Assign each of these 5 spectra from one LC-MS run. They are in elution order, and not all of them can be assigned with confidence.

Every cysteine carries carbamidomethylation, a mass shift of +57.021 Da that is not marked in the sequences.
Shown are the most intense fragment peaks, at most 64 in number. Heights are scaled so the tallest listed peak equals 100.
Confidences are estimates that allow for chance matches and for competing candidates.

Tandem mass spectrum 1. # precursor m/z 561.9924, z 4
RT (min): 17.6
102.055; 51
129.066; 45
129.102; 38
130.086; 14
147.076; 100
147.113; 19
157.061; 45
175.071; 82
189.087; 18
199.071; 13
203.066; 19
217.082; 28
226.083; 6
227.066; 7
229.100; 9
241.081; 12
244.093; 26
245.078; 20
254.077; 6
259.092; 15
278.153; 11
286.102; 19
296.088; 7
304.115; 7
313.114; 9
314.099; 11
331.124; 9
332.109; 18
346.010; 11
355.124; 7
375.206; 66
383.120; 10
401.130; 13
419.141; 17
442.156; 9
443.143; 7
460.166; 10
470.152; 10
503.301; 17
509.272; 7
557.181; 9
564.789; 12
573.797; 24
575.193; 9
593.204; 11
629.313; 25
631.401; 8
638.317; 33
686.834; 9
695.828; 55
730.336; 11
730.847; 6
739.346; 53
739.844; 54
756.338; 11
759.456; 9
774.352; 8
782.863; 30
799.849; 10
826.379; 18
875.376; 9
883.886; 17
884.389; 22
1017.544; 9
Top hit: none found
Precursor neutral mass: 2243.940 Da

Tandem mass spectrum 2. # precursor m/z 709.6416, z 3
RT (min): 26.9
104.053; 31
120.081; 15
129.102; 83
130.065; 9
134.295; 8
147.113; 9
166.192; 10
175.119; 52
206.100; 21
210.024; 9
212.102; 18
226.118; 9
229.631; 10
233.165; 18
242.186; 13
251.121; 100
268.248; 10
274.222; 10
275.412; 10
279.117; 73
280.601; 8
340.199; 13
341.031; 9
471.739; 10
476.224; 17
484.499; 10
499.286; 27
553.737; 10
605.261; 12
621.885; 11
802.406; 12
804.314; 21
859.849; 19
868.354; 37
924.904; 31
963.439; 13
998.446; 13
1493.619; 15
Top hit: no peptide assigned
Precursor neutral mass: 2125.903 Da

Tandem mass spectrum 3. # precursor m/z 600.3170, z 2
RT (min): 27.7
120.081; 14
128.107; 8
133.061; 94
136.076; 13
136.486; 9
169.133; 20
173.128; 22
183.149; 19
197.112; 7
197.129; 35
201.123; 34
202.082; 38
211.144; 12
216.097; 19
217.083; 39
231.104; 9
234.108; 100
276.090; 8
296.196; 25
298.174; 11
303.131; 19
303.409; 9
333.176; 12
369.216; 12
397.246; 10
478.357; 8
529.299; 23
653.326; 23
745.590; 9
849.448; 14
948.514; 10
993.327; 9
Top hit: not identified
Precursor neutral mass: 1198.619 Da

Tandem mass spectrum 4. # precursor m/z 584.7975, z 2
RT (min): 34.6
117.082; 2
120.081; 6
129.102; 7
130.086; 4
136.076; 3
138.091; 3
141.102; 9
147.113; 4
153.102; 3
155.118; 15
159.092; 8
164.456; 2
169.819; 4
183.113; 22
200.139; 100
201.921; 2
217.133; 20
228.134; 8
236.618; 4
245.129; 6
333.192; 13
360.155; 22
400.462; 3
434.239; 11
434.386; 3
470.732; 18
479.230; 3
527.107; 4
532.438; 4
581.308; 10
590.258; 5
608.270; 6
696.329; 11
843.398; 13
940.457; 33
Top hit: no confident match
Precursor neutral mass: 1167.580 Da

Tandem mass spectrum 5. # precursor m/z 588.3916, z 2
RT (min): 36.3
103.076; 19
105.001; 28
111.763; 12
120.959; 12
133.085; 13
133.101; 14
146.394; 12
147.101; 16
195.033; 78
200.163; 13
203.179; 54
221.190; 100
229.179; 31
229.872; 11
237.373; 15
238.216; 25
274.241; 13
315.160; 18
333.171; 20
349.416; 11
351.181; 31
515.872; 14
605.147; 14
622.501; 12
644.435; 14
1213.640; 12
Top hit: unidentified
Precursor neutral mass: 1174.769 Da

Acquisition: Origin (species): Homo sapiens. Whole-cell lysates or FLAG immunoprecipitates were gel-separated, reduced, alkylated and digested in-gel with trypsin. Analysis used EASY-nLC 1000 nano-LC-MS/MS on a Q Exactive Plus. Sample conditions: strain: HEK293; material: cultured cells; genotype: expressing wild-type SELENON (FLAG-tagged); treatment: sodium selenite; dose: 1 µM; extract: whole-cell lysate, gel-separated. Digest: trypsin. How were the ions fragmented? By HCD.